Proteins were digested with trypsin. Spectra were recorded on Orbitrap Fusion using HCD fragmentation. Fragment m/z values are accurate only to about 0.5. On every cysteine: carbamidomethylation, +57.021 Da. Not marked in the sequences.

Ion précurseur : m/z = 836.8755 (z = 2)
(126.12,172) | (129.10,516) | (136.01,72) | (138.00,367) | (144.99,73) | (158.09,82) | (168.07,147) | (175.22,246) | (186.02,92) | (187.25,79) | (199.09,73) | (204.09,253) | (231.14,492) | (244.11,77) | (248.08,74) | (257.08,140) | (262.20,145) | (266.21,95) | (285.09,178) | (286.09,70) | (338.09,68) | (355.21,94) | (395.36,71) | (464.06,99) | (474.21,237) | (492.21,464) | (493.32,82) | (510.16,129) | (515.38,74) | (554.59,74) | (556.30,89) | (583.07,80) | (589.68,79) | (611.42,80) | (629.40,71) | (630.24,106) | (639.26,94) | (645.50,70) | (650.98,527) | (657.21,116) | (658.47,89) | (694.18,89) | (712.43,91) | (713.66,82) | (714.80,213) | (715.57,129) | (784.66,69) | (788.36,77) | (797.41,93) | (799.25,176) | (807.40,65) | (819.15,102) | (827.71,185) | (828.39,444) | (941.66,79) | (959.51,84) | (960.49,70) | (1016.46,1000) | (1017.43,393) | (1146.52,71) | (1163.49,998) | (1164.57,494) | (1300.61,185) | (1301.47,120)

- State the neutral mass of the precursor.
  1671.736 Da, which is the difference m/z − 1.00728 multiplied by 2.

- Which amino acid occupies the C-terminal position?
  R, that is, arginine.

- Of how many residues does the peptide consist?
  Its length is 14 residues.

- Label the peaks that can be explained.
  136.01 → Imm-Y
158.09 → y_1-NH3
175.22 → y_1
244.11 → y_2-H2O
262.20 → y_2
355.21 → b_3-H2O
492.21 → b_4-H2O
510.16 → b_4
629.40 → a_5
639.26 → b_5-H2O
650.98 → y_11++
657.21 → b_5
712.43 → y_6
714.80 → y_12++
799.25 → y_7
827.71 → precursor-H2O++
959.51 → y_8
1016.46 → y_9
1017.43 → y_9 13C
1146.52 → y_10-NH3
1163.49 → y_10
1164.57 → y_10 13C
1300.61 → y_11
1301.47 → y_11 13C

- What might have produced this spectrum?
  EDKHFGCSSYSISR - very strong

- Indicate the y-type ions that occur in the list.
  y1, y2, y6, y7, y8, y9, y10, y11 and y12.

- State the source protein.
  Cathepsin B (CTSB, A1E295), residues 221 to 234.

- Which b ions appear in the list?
  b4 and b5.

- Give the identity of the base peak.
  m/z 1016.46 is y_9: the last 9 residues (GCSSYSISR), charge 1+.